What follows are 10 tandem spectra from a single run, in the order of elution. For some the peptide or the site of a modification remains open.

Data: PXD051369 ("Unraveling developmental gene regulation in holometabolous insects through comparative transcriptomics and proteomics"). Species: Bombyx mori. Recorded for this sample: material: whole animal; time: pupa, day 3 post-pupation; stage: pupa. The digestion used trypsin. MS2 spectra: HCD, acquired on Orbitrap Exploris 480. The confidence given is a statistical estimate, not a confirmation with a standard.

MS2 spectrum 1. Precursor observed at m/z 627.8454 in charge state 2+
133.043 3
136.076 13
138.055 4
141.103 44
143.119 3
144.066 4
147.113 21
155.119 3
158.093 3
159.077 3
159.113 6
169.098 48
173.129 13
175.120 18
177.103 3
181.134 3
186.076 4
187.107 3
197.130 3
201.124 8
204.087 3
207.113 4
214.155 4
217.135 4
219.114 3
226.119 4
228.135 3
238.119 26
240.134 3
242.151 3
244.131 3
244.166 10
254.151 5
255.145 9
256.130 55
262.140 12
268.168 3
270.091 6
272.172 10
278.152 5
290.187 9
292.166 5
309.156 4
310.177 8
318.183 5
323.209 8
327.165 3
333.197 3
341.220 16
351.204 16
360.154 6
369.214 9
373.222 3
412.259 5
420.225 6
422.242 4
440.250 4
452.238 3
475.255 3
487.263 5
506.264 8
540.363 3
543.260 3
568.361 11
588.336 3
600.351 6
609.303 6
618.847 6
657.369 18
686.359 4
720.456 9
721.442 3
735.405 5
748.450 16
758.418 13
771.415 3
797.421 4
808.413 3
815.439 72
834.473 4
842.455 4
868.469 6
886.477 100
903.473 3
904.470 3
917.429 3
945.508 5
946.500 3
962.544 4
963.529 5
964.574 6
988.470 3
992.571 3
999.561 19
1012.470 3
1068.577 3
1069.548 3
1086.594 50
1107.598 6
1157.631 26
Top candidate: PASIAGTGLNTPR
Certainty: 99%
Also possible: -
Chemical formula: C53H91N17O18
Mass error: +2.7 ppm
Intensity explained: 64%
Bond coverage: 12 of 12
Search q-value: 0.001
Fragment ions: 141.103 (a2) | 158.093 (y1-NH3) | 159.077 (internal AS) | 169.098 (b2) | 173.129 (internal SI-CO) | 175.120 (y1) | 201.124 (internal SI) | 228.135 (a3) | 238.119 (b3-H2O) | 242.151 (internal IAG) | 255.145 (y2-NH3) | 256.130 (b3) | 272.172 (y2) | 341.220 (a4) | 351.204 (b4-H2O) | 369.214 (b4) | 373.222 (y3) | 412.259 (a5) | 422.242 (b5-H2O) | 440.250 (b5) | 487.263 (y4) | 600.351 (y5) | 657.369 (y6) | 758.418 (y7) | 797.421 (y8-H2O) | 815.439 (y8) | 868.469 (y9-H2O) | 886.477 (y9) | 999.561 (y10) | 1068.577 (y11-H2O) | 1086.594 (y11) | 1157.631 (y12)

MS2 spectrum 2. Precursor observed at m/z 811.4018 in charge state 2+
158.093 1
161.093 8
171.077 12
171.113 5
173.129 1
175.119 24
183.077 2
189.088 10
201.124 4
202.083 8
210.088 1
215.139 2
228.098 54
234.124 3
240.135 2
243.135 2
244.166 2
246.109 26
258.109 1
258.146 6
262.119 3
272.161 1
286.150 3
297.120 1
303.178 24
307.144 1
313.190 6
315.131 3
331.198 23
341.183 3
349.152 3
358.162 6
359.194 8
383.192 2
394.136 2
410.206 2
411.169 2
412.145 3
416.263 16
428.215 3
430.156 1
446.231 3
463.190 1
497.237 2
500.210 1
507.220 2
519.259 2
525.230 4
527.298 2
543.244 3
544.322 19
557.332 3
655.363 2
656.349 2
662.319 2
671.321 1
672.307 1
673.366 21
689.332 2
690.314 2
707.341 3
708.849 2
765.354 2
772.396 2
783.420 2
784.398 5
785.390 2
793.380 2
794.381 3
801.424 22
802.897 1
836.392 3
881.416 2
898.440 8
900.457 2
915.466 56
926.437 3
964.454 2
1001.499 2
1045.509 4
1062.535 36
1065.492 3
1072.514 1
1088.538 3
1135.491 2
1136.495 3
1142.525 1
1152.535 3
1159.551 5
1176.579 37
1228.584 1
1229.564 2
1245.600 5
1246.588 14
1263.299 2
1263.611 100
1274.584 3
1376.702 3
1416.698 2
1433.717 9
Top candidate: SIGTSNFNQEQIQR
Certainty: 75%
Also possible: -
Fragment ions: 158.093 (y1-NH3) | 161.093 (internal TS-CO) | 171.077 (internal TS-H2O) | 171.113 (internal IG) | 173.129 (a2) | 175.119 (y1) | 189.088 (internal TS) | 201.124 (b2) | 202.083 (internal SN) | 228.098 (internal GTS-H2O) | 234.124 (internal NF-CO) | 240.135 (b3-H2O) | 246.109 (internal GTS) | 258.109 (internal QE) | 258.146 (b3) | 262.119 (internal NF) | 272.161 (internal IGT) | 286.150 (y2-NH3) | 303.178 (y2) | 331.198 (a4) | 341.183 (b4-H2O) | 349.152 (internal SNF) | 359.194 (b4) | 416.263 (y3) | 428.215 (b5-H2O) | 500.210 (internal NQEQ) | 527.298 (y4-NH3) | 543.244 (b6-NH3) | 544.322 (y4) | 673.366 (y5) | 689.332 (b7-H2O) | 690.314 (b7-NH3) | 707.341 (b7) | 783.420 (y6-H2O) | 784.398 (y6-NH3) | 801.424 (y6) | 802.897 (prec-NH3^2) | 898.440 (y7-NH3) | 915.466 (y7) | 1045.509 (y8-NH3) | 1062.535 (y8) | 1159.551 (y9-NH3) | 1176.579 (y9) | 1245.600 (y10-H2O) | 1246.588 (y10-NH3) | 1263.611 (y10)

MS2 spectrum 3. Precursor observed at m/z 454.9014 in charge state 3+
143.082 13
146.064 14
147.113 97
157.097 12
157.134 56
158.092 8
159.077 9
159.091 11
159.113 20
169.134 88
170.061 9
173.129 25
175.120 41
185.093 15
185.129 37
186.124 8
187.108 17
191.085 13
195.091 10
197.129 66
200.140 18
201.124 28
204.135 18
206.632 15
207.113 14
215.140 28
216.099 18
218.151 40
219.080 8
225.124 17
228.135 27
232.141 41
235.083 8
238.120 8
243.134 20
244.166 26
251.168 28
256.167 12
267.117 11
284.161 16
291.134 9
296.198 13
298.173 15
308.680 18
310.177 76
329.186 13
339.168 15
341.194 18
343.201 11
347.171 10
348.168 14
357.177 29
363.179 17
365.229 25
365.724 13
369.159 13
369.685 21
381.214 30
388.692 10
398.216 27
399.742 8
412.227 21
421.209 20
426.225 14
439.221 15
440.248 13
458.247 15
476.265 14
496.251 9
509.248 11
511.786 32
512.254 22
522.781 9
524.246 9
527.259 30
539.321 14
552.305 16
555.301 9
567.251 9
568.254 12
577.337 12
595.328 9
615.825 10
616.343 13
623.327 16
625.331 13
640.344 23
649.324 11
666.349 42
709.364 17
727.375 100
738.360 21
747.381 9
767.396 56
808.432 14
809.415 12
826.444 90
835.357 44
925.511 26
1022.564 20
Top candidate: no confident match

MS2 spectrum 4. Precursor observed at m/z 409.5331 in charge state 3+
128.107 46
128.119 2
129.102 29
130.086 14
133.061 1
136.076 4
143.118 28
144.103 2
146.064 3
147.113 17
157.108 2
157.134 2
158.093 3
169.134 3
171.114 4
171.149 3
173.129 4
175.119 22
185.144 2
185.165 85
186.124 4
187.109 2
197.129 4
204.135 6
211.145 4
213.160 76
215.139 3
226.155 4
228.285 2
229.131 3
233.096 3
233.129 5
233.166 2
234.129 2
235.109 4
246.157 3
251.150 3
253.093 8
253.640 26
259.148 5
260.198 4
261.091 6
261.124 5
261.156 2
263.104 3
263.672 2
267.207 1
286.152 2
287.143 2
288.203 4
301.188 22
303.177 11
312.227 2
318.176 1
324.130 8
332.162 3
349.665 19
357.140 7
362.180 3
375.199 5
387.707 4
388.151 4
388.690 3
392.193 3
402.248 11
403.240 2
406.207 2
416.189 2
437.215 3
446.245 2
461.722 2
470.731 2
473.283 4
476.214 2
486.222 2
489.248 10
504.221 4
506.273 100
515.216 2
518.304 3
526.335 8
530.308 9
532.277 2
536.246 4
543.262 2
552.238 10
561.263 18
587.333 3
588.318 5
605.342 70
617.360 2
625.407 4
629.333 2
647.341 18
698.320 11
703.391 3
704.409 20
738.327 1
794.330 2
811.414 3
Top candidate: (ac)-LMELHGEGGGGK
Certainty: 90%
Also possible: -
Chemical formula: C51H83N15O18S
Mass error: +1.1 ppm
Intensity explained: 22%
Bond coverage: 11 of 11
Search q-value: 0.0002
Fragment ions: 128.107 (a1) | 129.102 (y1-H2O) | 130.086 (y1-NH3) | 147.113 (y1) | 186.124 (y2-H2O) | 187.109 (y2-NH3) | 204.135 (y2) | 259.148 (a2) | 261.156 (y3) | 287.143 (b2) | 318.176 (y4) | 349.665 (y8^2) | 362.180 (b6^2) | 375.199 (y5) | 406.207 (y9^2) | 416.189 (b3) | 461.722 (y10-H2O^2) | 470.731 (y10^2) | 486.222 (y6-H2O) | 536.246 (y11^2) | 543.262 (y7-H2O) | 561.263 (y7) | 698.320 (y8) | 811.414 (y9)

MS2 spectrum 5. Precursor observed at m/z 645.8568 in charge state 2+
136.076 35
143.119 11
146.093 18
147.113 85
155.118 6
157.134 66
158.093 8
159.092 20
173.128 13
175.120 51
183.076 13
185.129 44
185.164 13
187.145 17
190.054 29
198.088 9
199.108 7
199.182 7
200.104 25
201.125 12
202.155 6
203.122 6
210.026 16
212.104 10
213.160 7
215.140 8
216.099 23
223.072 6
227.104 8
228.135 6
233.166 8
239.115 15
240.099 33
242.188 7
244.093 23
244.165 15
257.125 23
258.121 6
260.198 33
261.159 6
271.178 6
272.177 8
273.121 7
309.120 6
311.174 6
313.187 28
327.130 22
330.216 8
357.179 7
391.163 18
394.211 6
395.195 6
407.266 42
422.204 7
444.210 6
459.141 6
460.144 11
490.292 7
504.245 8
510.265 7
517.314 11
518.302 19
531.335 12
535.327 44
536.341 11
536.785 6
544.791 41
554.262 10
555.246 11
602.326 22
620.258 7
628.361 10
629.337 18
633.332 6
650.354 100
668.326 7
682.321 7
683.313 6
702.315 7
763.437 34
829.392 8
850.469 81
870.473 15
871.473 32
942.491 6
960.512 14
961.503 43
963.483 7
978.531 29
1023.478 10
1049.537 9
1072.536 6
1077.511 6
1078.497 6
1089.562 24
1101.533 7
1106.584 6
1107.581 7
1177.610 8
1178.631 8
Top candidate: LAQQSLN(deam)QFLK
Certainty: 99%
Also possible: -
Chemical formula: C58H95N15O18
Mass error: +0.8 ppm
Intensity explained: 56%
Bond coverage: 9 of 10
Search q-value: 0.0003
Fragment ions: 147.113 (y1) | 157.134 (a2) | 173.128 (internal SL-CO) | 185.129 (b2) | 198.088 (internal QS-H2O) | 200.104 (internal AQ) | 201.125 (internal SL) | 216.099 (internal QS) | 233.166 (internal FL-CO) | 242.188 (y2-H2O) | 244.093 (internal N(deam)Q) | 257.125 (internal QQ) | 260.198 (y2) | 261.159 (internal FL) | 313.187 (b3) | 357.179 (internal LN(deam)Q) | 391.163 (internal N(deam)QF) | 407.266 (y3) | 444.210 (internal QSLN(deam)) | 504.245 (internal LN(deam)QF) | 510.265 (b5-H2O) | 517.314 (y4-H2O) | 518.302 (y4-NH3) | 535.327 (y4) | 544.791 (y9-H2O^2) | 633.332 (y5-NH3) | 650.354 (y5) | 763.437 (y6) | 850.469 (y7) | 960.512 (y8-H2O) | 961.503 (y8-NH3) | 978.531 (y8) | 1089.562 (y9-NH3) | 1106.584 (y9) | 1107.581 (y9 iso1)

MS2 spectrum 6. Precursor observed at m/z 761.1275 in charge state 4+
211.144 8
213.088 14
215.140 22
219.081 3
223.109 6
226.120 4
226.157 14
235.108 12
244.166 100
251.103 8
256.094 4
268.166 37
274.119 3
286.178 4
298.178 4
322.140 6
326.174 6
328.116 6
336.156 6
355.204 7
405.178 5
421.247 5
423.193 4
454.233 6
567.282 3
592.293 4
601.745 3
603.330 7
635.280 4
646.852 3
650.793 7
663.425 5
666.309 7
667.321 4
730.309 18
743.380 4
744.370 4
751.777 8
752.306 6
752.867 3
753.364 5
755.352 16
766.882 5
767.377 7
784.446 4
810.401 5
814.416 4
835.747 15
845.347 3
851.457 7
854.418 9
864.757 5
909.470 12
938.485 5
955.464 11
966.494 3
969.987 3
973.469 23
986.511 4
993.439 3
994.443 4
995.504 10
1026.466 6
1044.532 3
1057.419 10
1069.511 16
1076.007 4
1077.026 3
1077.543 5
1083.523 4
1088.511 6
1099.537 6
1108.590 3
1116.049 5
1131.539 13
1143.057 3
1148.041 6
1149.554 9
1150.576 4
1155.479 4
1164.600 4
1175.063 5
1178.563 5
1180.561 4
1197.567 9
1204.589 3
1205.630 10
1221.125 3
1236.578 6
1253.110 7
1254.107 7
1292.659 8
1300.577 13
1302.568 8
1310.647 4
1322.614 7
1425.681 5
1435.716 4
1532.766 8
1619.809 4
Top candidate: ITAYSPLGSPDRPWAKPDDPQLM(ox)EDPK selected as M+1
Certainty: 98%
Also possible: -
Chemical formula: C135H206N34O44S
Intensity explained: 47%
Bond coverage: 13 of 26
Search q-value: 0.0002
Fragment ions: 215.140 (b2) | 226.157 (y2-H2O) | 244.166 (y2) | 268.166 (b3-H2O) | 286.178 (b3) | 298.178 (internal SPL) | 322.140 (internal AYS) | 328.116 (internal PDD) | 336.156 (internal TAY) | 454.233 (internal DPQL) | 567.282 (internal PLGSPD) | 635.280 (y5) | 650.793 (y11^2) | 666.309 (internal PDDPQL) | 730.309 (internal PQLM(ox)ED) | 835.747 (y22^3) | 864.757 (y23^3) | 909.470 (y8-CH4SO) | 955.464 (y8-H2O) | 969.987 (y16^2) | 973.469 (y8) | 1076.007 (y18^2) | 1088.511 (y9) | 1116.049 (y20-CH4SO^2) | 1148.041 (y20^2) | 1204.589 (y21^2) | 1236.578 (y11-CH4SO) | 1253.110 (y22^2) | 1300.577 (y11) | 1435.716 (y13-CH4SO)

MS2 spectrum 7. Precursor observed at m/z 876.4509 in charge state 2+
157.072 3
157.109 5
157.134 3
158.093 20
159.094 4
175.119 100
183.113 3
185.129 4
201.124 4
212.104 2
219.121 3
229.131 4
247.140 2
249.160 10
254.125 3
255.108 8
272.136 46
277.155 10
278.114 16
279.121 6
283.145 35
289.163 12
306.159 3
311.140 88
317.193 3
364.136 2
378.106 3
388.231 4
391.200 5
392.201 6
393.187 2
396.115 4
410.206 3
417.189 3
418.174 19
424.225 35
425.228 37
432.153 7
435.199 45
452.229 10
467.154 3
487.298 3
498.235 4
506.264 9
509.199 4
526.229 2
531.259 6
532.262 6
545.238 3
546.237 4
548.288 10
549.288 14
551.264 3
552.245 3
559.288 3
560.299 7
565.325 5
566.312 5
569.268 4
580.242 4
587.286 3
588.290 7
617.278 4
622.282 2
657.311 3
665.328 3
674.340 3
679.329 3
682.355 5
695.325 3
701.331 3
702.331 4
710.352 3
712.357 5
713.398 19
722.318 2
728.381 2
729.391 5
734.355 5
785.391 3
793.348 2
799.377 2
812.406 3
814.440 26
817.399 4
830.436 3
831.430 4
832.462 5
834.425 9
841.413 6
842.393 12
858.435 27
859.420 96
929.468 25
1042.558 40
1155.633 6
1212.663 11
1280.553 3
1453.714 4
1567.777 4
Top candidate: LAND(-h2o)GSGILDTPEVAAAR
Certainty: 70%
Also possible: LANDGS(-h2o)GILDTPEVAAAR (15%)
These differ only in where the modification sits.
Fragment ions under the best match: 157.109 (y1-H2O) | 157.134 (a2) | 158.093 (y1-NH3) | 175.119 (y1) | 185.129 (b2) | 229.131 (y2-NH3) | 317.193 (y3) | 388.231 (y4) | 435.199 (b5-H2O) | 487.298 (y5) | 580.242 (b7-NH3) | 682.355 (a8) | 710.352 (b8) | 713.398 (y7) | 814.440 (y8) | 929.468 (y9) | 1042.558 (y10) | 1155.633 (y11) | 1212.663 (y12) | 1453.714 (y15) | 1567.777 (y16)

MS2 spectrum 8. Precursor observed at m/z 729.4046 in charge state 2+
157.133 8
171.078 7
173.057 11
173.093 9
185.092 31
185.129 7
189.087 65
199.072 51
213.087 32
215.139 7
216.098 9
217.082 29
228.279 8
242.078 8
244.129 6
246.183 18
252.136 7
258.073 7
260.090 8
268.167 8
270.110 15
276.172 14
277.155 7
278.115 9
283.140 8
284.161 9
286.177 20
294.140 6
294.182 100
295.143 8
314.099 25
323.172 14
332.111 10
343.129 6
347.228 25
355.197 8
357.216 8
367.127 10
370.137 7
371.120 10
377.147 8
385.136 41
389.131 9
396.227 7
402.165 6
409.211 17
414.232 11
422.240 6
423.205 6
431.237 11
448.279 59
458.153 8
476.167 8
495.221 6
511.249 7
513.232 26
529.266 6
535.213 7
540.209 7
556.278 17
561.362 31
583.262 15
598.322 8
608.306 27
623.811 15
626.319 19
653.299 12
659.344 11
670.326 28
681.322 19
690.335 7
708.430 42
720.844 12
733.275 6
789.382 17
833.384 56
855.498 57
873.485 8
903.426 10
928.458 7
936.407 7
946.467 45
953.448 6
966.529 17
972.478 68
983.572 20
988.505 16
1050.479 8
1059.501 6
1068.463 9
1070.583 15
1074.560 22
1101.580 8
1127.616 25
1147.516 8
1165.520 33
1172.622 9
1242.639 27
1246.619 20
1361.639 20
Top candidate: TALAIDTIIN(deam)QQR
Certainty: 65%
Also possible: -
Fragment ions: 173.093 (b2) | 268.167 (b3-H2O) | 286.177 (b3) | 357.216 (b4) | 431.237 (y3) | 659.344 (y5) | 873.485 (y7) | 988.505 (y8) | 1101.580 (y9) | 1172.622 (y10)

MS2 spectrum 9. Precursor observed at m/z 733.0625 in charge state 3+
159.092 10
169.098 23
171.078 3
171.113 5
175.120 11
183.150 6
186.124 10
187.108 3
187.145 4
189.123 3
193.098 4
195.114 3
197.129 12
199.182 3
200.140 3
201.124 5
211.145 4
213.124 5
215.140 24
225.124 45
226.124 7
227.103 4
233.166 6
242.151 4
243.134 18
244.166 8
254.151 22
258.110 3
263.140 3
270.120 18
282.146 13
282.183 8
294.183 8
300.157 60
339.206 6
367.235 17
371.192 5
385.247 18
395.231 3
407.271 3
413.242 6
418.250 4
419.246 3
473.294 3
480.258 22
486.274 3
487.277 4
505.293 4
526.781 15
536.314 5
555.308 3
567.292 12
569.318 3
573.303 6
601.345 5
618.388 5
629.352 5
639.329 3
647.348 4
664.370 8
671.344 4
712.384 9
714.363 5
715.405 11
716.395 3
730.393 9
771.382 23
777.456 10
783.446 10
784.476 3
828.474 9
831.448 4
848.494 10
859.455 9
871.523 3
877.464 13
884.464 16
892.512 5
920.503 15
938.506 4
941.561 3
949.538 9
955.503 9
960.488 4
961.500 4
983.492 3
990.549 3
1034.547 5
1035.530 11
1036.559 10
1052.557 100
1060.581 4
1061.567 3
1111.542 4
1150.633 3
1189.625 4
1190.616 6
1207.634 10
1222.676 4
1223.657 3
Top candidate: GLK(cam)MAATFIGNSTAIQELFK
Certainty: 55%
Also possible: GLKM(cam)AATFIGNSTAIQELFK (10%)
These differ only in where the modification sits.
Fragment ions under the best match: 171.113 (b2) | 294.183 (y2) | 339.206 (b3-NH3) | 407.271 (y3) | 487.277 (b4) | 536.314 (y4) | 567.292 (y10-NH3^2) | 629.352 (b6) | 647.348 (y5-NH3) | 664.370 (y5) | 712.384 (b7-H2O) | 730.393 (b7) | 777.456 (y6) | 831.448 (b16^2) | 848.494 (y7) | 859.455 (b8-H2O) | 877.464 (b8) | 949.538 (y8) | 990.549 (b9) | 1036.559 (y9) | 1061.567 (y19-H2O^2) | 1150.633 (y10) | 1189.625 (y11-H2O) | 1190.616 (y11-NH3) | 1207.634 (y11)

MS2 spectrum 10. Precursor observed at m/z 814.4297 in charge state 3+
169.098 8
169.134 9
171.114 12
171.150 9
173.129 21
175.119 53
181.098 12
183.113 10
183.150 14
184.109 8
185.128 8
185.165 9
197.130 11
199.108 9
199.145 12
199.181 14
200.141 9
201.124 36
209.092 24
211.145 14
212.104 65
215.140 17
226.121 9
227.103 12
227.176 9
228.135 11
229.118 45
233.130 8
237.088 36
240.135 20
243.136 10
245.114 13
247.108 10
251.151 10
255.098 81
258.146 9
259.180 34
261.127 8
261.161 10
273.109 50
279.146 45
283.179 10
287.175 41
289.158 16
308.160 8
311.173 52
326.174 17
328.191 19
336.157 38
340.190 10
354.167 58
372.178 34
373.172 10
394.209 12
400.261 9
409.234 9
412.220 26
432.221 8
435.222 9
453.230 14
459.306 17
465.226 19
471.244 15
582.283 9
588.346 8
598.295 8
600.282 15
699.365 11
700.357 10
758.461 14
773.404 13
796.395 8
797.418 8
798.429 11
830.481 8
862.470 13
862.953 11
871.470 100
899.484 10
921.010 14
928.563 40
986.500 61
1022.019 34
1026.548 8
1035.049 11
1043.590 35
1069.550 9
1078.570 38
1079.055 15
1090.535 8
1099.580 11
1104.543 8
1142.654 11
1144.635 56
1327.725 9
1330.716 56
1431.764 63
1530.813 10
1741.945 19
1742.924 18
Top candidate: none found